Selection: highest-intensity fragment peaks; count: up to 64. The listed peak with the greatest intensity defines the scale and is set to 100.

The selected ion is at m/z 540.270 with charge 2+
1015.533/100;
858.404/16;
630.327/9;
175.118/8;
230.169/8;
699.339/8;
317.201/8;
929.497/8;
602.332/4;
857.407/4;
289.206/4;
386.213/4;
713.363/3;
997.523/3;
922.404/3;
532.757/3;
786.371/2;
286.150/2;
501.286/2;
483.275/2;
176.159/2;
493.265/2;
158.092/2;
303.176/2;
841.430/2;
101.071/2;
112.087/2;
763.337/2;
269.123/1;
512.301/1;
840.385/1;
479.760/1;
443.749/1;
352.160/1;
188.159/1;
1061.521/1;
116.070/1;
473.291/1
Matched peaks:
ion	m/z
imm Q	101.071
imm R-NH3	112.087
y1-NH3	158.092
y1	175.118
cleaved tag	230.169
y2-NH3	286.150
a1	289.206
y2	303.176
b1	317.201
y3-CH4SO	386.213
a3	473.291
b3-H2O	483.275
b3	501.286
a4	602.332
b4	630.327
y6-CH4SO	699.339
b5-CH4SO	713.363
y6	763.337
ID: [+229.1629]-SPSEM[+15.9949]QR
Conf.: very strong
Theoretical neutral mass: 1078.5280 Da
Cleavages seen: 5 of 6
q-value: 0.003
Measured neutral mass: 1078.525 Da
Residues the ladder does not order: P2-S3

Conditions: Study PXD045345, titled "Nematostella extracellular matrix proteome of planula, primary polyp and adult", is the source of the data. Source species: Nematostella vectensis. Recorded for this sample: material: decellularized mesoglea (extracellular matrix). Proteins were subjected to digestion with trypsin. The peptides were measured on Q Exactive.